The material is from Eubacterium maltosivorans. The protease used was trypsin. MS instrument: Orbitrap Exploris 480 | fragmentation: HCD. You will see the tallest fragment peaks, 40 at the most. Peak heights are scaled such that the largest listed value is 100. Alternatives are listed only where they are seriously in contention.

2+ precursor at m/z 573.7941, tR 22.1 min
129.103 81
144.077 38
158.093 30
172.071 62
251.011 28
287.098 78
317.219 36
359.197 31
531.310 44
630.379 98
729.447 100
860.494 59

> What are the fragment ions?
729.45 [y(7)] | 630.38 [y(6)] | 129.10 [y(1)-H2O] | 287.10 [b(3)] | 172.07 [b(2)] | 860.49 [y(8)] | 531.31 [y(5)] | 144.08 [a(2)] | 317.22 [y(3)]

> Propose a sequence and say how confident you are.
NGDMVVVDGLK
P(correct): 99%
Other possibilities: none found

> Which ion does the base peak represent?
The signal at m/z 729.447 is annotated y(7): the last 7 residues (VVVDGLK), charge 1+.

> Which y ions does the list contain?
y3, y5, y6, y7 and y8.